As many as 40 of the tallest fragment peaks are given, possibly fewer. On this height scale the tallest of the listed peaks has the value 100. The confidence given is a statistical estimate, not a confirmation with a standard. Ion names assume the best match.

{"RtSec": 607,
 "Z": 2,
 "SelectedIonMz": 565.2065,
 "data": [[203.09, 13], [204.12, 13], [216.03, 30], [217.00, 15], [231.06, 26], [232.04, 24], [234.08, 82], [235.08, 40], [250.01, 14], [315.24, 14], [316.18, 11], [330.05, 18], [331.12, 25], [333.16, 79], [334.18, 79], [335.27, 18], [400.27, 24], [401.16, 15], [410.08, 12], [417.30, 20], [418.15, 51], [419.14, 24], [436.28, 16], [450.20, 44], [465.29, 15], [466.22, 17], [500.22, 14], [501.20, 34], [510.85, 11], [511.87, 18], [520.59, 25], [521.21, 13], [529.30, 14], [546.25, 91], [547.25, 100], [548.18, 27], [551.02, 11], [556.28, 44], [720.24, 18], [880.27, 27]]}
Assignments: 250.01: y(2); 410.08: y(3); 400.27: y(6) 2+; 501.20: y(8) 2+; 216.03: b(3); 331.12: b(4); 720.24: b(7); 880.27: b(8); 556.28: prec-H2O 2+
Rank 1: GASDKC(+57.02)TC(+57.02)C(+57.02)A
Probability correct: 0.99
Mods: carbamidomethylation on C6, carbamidomethylation on C8 and carbamidomethylation on C9
Theoretical neutral mass: 1128.3998 Da
Explained intensity: 19%
Backbone bonds with an ion: 5 of 9
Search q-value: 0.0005
Neutral mass: 1128.398 Da

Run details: The specimen is from Rattus norvegicus. Conditions of this sample: strain: Brown Norway; material: retina. The enzyme used for digestion was trypsin. The mass spectrometer was LTQ Orbitrap Velos. Low-resolution MS/MS; allow 0.5 m/z on fragment masses.